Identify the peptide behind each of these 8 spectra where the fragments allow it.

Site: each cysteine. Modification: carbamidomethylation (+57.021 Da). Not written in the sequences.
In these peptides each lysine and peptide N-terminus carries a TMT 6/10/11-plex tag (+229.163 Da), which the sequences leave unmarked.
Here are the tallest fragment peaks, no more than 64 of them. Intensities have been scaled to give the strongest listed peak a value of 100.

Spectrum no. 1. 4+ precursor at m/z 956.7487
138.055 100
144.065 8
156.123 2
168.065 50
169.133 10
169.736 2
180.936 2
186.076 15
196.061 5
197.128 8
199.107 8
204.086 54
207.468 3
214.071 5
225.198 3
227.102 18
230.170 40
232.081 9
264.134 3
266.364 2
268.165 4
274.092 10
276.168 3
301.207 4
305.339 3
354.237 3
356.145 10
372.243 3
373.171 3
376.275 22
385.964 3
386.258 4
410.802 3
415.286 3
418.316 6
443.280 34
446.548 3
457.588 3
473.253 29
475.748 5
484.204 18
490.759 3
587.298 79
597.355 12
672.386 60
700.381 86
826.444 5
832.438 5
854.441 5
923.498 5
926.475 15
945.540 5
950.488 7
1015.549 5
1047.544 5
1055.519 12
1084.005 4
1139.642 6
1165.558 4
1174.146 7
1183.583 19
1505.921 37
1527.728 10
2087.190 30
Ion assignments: 376.275: y1 +K, 1505.921: y7, 301.207: b1 +A, 473.253: b3 +GD, 587.298: b4 +N, 700.381: b5 +I, 926.475: b7 +PE, 1055.519: b8 +E, 1183.583: b9 +Q, 945.540: y11-H3PO4++, 1174.146: y16-H3PO4++, 1165.558: b9-H2O, 672.386: a5, 268.165: internal PVA, 356.145: internal PEE, 484.204: internal PEEQ, 230.170: intact tag
Call: AGDNIPEEQPVASTPTT(ph)VSDGENKKDK, probability 0.30; AGDNIPEEQPVAST(ph)PTTVSDGENKKDK, probability 0.25; AGDNIPEEQPVASTPTTVS(ph)DGENKKDK, probability 0.20; AGDNIPEEQPVAS(ph)TPTTVSDGENKKDK, probability 0.10
Localization is not certain.
Protein match: Thioredoxin-related transmembrane protein 2 (TMX2, Q9Y320)
Location: 270-296

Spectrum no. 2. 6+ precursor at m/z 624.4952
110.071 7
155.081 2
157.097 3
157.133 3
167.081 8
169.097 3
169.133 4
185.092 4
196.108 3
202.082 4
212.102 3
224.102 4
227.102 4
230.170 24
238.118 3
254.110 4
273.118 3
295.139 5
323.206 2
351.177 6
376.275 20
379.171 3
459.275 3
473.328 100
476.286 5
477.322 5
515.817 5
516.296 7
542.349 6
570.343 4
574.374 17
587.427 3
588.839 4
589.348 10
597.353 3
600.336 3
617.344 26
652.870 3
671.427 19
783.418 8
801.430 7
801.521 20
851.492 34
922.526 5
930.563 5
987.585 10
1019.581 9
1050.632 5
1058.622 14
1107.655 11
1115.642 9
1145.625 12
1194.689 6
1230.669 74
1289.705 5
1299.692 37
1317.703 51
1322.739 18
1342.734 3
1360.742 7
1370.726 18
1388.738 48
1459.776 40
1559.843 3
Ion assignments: 376.275: y1 +K, 473.328: y2 +P, 851.492: y6, 922.526: y7 +A, 1019.581: y8 +P, 587.427: b1 +K, 801.521: b3 +VD, 930.563: b4 +E, 987.585: b5 +G, 1058.622: b6 +A, 1115.642: b7 +G, 1230.669: b8 +D, 1317.703: b9 +S, 1388.738: b10 +A, 1459.776: b11 +A, 1145.625: y10-H3PO4, 1299.692: b9-H2O, 1370.726: b10-H2O, 1289.705: a9, 1360.742: a10, 157.097: internal PS-CO, 167.081: internal PS-H2O, 169.097: internal PA, 185.092: internal PS, 202.082: internal SGG, 273.118: internal ASGG, 379.171: internal PSGH, 110.071: H immonium, 230.170: intact tag
Call: KVDEGAGDSAAVASGGAQTLALAGS(ph)PAPSGHPK, probability 0.90; KVDEGAGDSAAVAS(ph)GGAQTLALAGSPAPSGHPK, probability 0.05
Localization is not certain.
Protein match: Opioid growth factor receptor (OGFR, Q9NZT2)
Location: 460-492
Order not shown by the fragments: V2-D3, V12-S25, P28-H31

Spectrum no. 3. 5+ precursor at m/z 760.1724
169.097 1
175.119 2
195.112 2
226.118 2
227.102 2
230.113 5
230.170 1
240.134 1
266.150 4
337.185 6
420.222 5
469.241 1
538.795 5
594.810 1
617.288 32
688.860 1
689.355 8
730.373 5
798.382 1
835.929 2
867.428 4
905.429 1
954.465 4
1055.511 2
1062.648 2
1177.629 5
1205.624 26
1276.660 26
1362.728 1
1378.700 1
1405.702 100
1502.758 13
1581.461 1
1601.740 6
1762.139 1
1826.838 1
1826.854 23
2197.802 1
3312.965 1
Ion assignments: 175.119: y1 +R, 617.288: y5, 730.373: y6 +L, 867.428: y7 +H, 954.465: y8 +S, 1055.511: y9 +T, 1601.740: y14, 1826.854: y16 +PQ, 538.795: b5++, 1205.624: b6 +E, 1276.660: b7 +A, 1405.702: b8 +E, 1502.758: b9 +P, 835.929: b11++ +PA, 1177.629: a6, 169.097: internal PA, 195.112: internal PP, 226.118: internal QP, 227.102: internal EP, 230.113: internal TQ, 240.134: internal PAA, 266.150: internal PPA, 337.185: internal PPAA, 469.241: internal PAATQ, 230.170: intact tag
Call: KCEAEEAEPPAATQPQTSETQTSHLPESER, probability 0.90
Protein match: Apoptotic chromatin condensation inducer in the nucleus (ACIN1, Q9UKV3)
Location: 732-761
Order not shown by the fragments: K1-E5, P10-A11, A12-Q14, P15-Q16, T17-Q21, P26-E29

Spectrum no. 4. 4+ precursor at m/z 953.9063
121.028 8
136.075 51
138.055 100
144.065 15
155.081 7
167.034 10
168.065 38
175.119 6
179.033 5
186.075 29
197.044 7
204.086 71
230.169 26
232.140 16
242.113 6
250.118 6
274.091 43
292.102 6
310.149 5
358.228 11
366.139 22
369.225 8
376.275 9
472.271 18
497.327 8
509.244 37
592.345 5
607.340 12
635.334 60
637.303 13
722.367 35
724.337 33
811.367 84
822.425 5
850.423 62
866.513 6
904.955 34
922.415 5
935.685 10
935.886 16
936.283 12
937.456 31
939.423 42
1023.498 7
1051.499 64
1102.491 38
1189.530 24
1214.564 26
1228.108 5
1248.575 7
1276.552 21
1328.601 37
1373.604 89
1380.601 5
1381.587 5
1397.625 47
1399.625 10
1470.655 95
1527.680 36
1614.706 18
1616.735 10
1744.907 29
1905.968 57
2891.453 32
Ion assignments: 175.119: y1 +R, 232.140: y2 +G, 509.244: y5 +GGY, 637.303: y6 +Q, 724.337: y7 +S, 811.367: y8 +S, 939.423: y9 +Q, 1102.491: y10 +Y, 1189.530: y11 +S, 1276.552: y12 +S, 1373.604: y13 +P, 1470.655: y14 +P, 1527.680: y15 +G, 1614.706: y16 +S, 358.228: b1 +Q, 472.271: b3 +GG, 635.334: b4 +Y, 722.367: b5 +S, 850.423: b6 +Q, 937.456: b7 +S, 1051.499: b8 +N, 1214.564: b9 +Y, 1328.601: b10 +N, 1397.625: b11-H3PO4, 607.340: a4, 822.425: a6, 1023.498: a8, 155.081: internal PG, 242.113: internal PGS, 136.075: Y immonium, 230.169: intact tag
Call: QGGYSQSNYNS(ph)PGSGQNYSGPPSSYQSSQGGYGR, probability 0.85; QGGYSQSNYNSPGS(ph)GQNYSGPPSSYQSSQGGYGR, probability 0.10
Localization is not certain.
Protein match: Interleukin enhancer-binding factor 3 (ILF3, Q12906)
Location: 850-883
Order not shown by the fragments: S11-Y18, G30-Y32

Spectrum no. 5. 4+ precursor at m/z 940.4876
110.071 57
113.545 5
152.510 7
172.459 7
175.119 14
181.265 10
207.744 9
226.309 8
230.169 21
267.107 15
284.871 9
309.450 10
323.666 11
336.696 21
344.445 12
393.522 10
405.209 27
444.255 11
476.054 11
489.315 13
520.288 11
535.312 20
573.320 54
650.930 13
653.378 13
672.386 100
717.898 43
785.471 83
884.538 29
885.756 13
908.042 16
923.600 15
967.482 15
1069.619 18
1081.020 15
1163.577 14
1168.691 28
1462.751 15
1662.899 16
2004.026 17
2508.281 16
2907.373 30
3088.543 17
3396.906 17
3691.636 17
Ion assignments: 175.119: y1 +R, 405.209: y3 +TE, 967.482: y14++, 573.320: b3 +SQQ, 672.386: b4 +V, 785.471: b5 +I, 884.538: b6 +V, 1069.619: b8 +QG, 1168.691: b9 +V, 653.378: b10++ +H, 717.898: b11++ +E, 267.107: internal HE, 110.071: H immonium, 230.169: intact tag
Call: SQQVIVQGVHELYDLEETPVSWKDDTER, probability 0.90
Order not shown by the fragments: S1-Q3, Q7-G8, L12-D14, L15-D25, T26-E27

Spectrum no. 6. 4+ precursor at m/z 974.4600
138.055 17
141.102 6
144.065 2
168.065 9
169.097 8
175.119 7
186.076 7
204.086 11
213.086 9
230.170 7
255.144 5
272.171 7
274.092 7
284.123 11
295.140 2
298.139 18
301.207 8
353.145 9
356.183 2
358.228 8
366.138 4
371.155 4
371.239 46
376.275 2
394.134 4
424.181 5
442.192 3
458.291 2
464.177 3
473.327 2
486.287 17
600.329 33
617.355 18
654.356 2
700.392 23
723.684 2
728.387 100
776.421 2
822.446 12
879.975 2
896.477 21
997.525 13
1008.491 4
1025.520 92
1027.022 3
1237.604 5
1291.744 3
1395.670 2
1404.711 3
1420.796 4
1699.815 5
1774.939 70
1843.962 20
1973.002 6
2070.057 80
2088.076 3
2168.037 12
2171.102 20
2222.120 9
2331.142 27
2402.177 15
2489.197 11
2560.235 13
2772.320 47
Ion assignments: 175.119: y1 +R, 272.171: y2 +P, 371.239: y3 +V, 654.356: y6 +PAD, 822.446: y8 +PA, 1291.744: y12, 1420.796: y13 +E, 1774.939: y16 +PQE, 2168.037: y19 +PES(ph), 301.207: b1 +A, 358.228: b2 +G, 486.287: b3 +Q, 600.329: b4 +N, 728.387: b5 +Q, 896.477: b7 +PA, 1025.520: b8 +E, 1237.604: b10 +PD, 1395.670: b12 +AS, 255.144: y2-NH3, 1843.962: y17-H3PO4, 1973.002: y18-H3PO4, 2070.057: y19-H3PO4, 2171.102: y20-H3PO4, 2331.142: y21-H3PO4, 2402.177: y22-H3PO4, 2489.197: y23-H3PO4, 2560.235: y24-H3PO4, 2772.320: y26-H3PO4, 1008.491: b8-NH3, 458.291: a3, 700.392: a5, 997.525: a8, 141.102: internal PA-CO, 169.097: internal PA, 213.086: internal PD, 284.123: internal PDA, 298.139: internal PAE, 371.155: internal PDAS, 442.192: internal PDASA, 230.170: intact tag
Call: AGQNQPAEPDASACTPES(ph)PQEELLSRPAPADVPR, probability 0.95
Protein match: Junctional cadherin 5-associated protein (JCAD, Q9P266)
Location: 1106-1139
Order not shown by the fragments: P6-A7, P9-D10, A11-S12, A13-T15, P16-S18, P19-E21, L23-R26, P27-A28, P29-D31

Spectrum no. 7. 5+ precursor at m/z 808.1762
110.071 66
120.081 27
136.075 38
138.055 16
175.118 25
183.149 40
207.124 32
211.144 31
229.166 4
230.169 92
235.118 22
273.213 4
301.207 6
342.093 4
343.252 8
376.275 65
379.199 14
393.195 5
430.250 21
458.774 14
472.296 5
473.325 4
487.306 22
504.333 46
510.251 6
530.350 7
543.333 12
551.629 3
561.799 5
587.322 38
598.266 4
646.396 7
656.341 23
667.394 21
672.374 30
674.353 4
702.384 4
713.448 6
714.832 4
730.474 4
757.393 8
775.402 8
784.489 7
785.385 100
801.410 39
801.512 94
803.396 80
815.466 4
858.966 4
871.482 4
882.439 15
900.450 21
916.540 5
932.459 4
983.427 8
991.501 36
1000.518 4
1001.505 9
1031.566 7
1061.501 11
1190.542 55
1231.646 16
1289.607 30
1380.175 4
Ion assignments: 376.275: y1 +K, 504.333: y2 +Q, 667.394: y3 +Y, 871.482: y5 +GF, 1000.518: y6 +E, 301.207: b1 +A, 430.250: b2 +E, 543.333: b3 +L, 672.374: b4 +E, 801.410: b5 +E, 932.459: b6 +M, 1061.501: b7 +E, 1190.542: b8 +E, 1289.607: b9 +V, 487.306: y2-NH3, 983.427: b15-H3PO4++, 273.213: a1, 530.350: internal ATK, 110.071: H immonium, 120.081: F immonium, 136.075: Y immonium, 230.169: intact tag
Call: AELEEMEEVHPS(ph)DEEEEDATKAEGFYQK, probability 0.90; AELEEMEEVHPSDEEEEDAT(ph)KAEGFYQK, probability 0.05
Localization is not certain.
Protein match: Microtubule-associated protein 1A (MAP1A, P78559)
Location: 656-683
Order not shown by the fragments: H10-A22, G24-F25

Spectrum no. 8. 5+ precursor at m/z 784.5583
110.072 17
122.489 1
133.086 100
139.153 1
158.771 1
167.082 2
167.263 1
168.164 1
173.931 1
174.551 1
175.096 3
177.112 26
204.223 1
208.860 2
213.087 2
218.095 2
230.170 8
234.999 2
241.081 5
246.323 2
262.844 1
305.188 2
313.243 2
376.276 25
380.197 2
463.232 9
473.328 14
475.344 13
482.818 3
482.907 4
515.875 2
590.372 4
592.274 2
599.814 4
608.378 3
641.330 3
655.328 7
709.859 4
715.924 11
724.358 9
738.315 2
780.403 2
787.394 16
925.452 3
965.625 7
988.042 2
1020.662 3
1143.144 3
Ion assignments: 376.276: y1 +K, 475.344: y2 +V, 590.372: y3 +D, 787.394: b6, 655.328: b11++, 482.907: b12+++ +H, 780.403: b13++ +L, 110.072: H immonium, 230.170: intact tag
Call: CGSGPVHISGQHLVAVEEDAES(ph)EDEEEEDVK, probability 0.60

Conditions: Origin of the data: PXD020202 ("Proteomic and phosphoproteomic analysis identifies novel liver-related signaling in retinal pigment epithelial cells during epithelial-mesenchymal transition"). Material from Homo sapiens was analysed. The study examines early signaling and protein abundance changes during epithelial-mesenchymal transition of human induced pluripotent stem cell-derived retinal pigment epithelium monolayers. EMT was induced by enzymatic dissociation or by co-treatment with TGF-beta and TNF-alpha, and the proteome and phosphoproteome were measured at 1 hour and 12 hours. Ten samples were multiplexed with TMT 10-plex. Protein digestion was performed with trypsin. The instrument used was Q Exactive. Peaks come from MaxQuant's processed lists, in which most multiply charged fragments are given as 1+.